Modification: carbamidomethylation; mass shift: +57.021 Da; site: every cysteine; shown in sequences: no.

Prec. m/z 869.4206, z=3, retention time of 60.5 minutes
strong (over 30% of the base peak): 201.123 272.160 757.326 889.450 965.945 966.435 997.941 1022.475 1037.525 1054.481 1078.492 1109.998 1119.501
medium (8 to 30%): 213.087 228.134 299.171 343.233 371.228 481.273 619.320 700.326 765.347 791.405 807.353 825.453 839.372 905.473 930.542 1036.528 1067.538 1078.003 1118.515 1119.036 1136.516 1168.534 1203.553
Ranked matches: {"SLAVQLGM[Oxidation]IDEEGKDDPANAM[Oxidation]TIR": "90%"}
Theoretical neutral mass: 2605.2364 Da | Precursor mass error: +1.4 ppm | Matched intensity: 60% | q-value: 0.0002 | Source protein: 1-Cys peroxiredoxin (100116838, A0A7M7GD39) | Species: Nasonia vitripennis | Order taken from the database: S1-L2, G7-I9, D10-K14, P17-R24
Marked peaks: [(201.12, "b2"), (213.09, "int(DP)"), (228.13, "int(VQ)"), (272.16, "b3"), (299.17, "int(AVQ)"), (343.23, "a4"), (371.23, "b4"), (481.27, "b5-18"), (825.45, "y8-64"), (839.37, "y15^2"), (889.45, "y8"), (965.95, "y18-64^2"), (997.94, "y18^2"), (1054.48, "y19^2"), (1110.00, "y20-17^2"), (1118.52, "y20^2"), (1119.50, "y10"), (1203.55, "y22^2")]

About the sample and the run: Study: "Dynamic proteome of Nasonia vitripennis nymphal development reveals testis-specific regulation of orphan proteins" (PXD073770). Species of origin: Nasonia vitripennis. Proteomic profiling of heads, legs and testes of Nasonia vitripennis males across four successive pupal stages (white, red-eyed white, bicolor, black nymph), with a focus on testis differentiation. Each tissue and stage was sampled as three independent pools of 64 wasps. The enzyme used for digestion was trypsin. Instrument | Q Exactive HF.